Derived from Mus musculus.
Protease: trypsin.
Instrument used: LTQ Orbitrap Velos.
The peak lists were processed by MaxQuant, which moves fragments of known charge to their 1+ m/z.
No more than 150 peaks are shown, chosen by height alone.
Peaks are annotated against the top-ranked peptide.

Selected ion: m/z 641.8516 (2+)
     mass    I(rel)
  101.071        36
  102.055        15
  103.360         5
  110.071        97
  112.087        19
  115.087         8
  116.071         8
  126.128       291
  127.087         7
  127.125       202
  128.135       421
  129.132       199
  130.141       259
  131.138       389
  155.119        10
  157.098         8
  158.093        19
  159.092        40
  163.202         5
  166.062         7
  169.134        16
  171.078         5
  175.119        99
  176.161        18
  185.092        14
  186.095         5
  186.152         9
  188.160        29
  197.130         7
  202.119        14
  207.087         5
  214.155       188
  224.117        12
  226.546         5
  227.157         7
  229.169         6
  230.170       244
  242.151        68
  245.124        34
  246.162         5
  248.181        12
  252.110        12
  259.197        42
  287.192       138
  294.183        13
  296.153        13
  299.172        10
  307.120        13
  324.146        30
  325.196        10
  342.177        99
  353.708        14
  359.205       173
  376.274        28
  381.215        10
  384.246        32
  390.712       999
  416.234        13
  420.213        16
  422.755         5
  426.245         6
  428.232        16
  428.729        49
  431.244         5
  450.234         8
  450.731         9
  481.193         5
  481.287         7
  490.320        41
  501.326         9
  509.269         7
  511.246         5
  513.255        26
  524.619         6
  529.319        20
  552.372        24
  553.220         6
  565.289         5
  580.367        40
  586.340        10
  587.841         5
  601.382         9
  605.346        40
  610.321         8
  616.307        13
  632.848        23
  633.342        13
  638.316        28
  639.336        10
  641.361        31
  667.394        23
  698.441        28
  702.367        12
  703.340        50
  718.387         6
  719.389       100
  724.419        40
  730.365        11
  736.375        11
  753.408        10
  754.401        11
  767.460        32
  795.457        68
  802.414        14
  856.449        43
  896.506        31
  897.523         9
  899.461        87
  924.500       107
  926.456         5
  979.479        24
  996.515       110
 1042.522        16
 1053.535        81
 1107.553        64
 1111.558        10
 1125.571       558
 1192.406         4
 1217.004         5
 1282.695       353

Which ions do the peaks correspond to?
128.135 tag reporter
131.138 tag reporter
1282.695 precursor
126.128 tag reporter
130.141 tag reporter
230.170 whole tag
127.125 tag reporter
129.132 tag reporter
359.205 y3
287.192 b1
996.515 y10
924.500 b8
175.119 y1
342.177 y3-NH3
899.461 y9
795.457 b7
703.340 y7
259.197 a1
724.419 b6
580.367 b4
245.124 y2-NH3
384.246 b2
767.460 a7
896.506 a8
979.479 y10-NH3
552.372 a4
632.848 precursor-H2O++
667.394 b5
158.093 y1-NH3
112.087 R-NH3 immonium
102.055 E immonium
802.414 y8
633.342 precursor-NH3++
294.183 internal-PPV
616.307 y6
381.215 internal-PPVS
450.234 y9++

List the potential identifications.
(+229.16)-GPPVSGAEPSR, probability 0.99

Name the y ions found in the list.
y1, y3, y6, y7, y8, y9 and y10.

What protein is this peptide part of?
Serine/threonine-protein kinase A-Raf (Araf, P04627), residues 6 to 16.

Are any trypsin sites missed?
Zero.

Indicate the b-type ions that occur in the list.
b1, b2, b4, b5, b6, b7 and b8.